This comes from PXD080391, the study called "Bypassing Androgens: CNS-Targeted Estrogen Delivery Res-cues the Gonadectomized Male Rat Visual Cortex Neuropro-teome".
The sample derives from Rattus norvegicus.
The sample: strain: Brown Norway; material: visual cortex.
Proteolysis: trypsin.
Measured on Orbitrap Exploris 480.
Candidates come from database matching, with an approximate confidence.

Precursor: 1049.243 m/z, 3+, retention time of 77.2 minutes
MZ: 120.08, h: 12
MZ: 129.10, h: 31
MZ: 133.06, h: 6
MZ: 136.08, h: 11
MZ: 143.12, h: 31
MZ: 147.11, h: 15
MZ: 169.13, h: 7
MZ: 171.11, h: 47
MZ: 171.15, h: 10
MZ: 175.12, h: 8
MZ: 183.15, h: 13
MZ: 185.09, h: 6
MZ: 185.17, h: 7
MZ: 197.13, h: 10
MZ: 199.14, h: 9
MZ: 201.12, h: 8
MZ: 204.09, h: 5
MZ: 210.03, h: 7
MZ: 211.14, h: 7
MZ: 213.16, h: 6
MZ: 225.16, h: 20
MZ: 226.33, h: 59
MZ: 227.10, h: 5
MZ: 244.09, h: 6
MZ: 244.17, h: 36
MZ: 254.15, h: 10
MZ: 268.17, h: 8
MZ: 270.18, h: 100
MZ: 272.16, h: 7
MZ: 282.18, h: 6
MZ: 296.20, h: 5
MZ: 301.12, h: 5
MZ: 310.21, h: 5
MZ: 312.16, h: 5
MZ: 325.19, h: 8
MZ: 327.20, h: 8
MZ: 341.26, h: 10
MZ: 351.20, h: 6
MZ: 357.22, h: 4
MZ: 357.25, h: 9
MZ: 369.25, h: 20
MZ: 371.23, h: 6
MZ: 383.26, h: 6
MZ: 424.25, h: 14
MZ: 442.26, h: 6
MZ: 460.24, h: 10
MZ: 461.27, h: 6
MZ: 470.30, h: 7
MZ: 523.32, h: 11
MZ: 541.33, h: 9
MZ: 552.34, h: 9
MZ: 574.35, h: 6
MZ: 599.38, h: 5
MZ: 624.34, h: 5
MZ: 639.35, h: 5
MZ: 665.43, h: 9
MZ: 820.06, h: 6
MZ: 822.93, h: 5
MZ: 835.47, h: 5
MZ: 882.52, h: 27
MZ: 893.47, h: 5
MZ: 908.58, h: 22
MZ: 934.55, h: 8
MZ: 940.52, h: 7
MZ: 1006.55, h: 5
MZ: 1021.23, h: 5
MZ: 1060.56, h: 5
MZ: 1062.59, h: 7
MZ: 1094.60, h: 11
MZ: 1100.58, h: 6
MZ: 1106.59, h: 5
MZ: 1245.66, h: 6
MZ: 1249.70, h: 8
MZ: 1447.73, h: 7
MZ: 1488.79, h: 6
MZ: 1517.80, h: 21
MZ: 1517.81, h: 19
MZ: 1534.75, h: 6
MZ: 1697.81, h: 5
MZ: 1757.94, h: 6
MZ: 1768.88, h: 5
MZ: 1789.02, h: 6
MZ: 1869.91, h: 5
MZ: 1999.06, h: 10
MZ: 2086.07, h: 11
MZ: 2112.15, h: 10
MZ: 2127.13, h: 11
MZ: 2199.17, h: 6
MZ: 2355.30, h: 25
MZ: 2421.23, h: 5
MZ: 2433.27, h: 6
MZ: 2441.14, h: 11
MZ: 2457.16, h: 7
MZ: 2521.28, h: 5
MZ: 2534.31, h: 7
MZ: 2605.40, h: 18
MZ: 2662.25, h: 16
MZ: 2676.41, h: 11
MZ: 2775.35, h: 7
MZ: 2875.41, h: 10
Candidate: GIVVTAYSPLGSPDRPSAKPEDPVLLEIPK, highly likely
Modified residues: none
Chemical formula: C143H233N35O44
Theoretical neutral mass: 3144.7071 Da
Share of listed intensity explained: 45%
Cleavages seen: 13 of 29
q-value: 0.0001
Assignments:
| m/z | ion |
|---|---|
| 147.11 | y1+ +K |
| 244.17 | y2+ +P |
| 357.25 | y3+ +I |
| 599.38 | y5+ +LE |
| 908.58 | y8+ +PVL |
| 1249.70 | y11+ +PED |
| 1789.02 | y16+ |
| 2355.30 | y22+ |
| 2605.40 | y24+ +YS |
| 2676.41 | y25+ +A |
| 171.11 | b2+ +GI |
| 270.18 | b3+ +V |
| 369.25 | b4+ +V |
| 470.30 | b5+ +T |
| 541.33 | b6+ +A |
| 129.10 | y1-H2O+ |
| 2127.13 | y20-H2O+ |
| 523.32 | b6-H2O+ |
| 143.12 | a2+ |
| 341.26 | a4+ |
| 254.15 | internal-VTA-H2O |
| 268.17 | internal-PLG |
| 272.16 | internal-VTA |
| 310.21 | internal-PVL |
| 312.16 | internal-DPV |
| 371.23 | internal-VVTA |
| 552.34 | internal-PVLLE |
| 665.43 | internal-PVLLEI |
| 136.08 | immonium Y |